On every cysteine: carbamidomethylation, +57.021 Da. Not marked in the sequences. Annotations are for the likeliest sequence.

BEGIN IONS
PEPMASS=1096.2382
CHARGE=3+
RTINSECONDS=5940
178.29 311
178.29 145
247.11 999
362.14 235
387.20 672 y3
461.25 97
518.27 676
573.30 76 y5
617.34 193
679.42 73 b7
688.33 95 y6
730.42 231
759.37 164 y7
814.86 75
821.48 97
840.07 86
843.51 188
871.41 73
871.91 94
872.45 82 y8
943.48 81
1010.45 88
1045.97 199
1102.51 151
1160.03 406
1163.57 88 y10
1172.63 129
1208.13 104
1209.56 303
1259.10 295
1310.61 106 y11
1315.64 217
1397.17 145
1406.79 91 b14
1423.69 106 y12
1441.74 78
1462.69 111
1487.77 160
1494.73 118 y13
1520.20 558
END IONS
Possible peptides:
#1 GQVPALLLDDGTLLTEGVAIM[Oxidation]QYLADSVPDR 90%
Modifications: oxidation on M21; Formula: C144H236N36O49S; Explained intensity: 20%; Bonds covered: 11 of 30; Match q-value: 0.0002; Protein: Glutathione S-transferase GstA (gstA, P0A9D3); Residues: 50-80; Species: Escherichia coli; Stretches of unproven order: G1-L7, L8-L14, T15-V18, Q22-Y23, S27-V28, P29-R31

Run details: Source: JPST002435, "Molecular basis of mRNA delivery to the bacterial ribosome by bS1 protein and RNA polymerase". The sample was obtained from Escherichia coli. Experimental condition: fraction: peptide SEC fraction 6. Cleavage enzyme: trypsin. MS instrument: Orbitrap Fusion Lumos | fragmentation: HCD.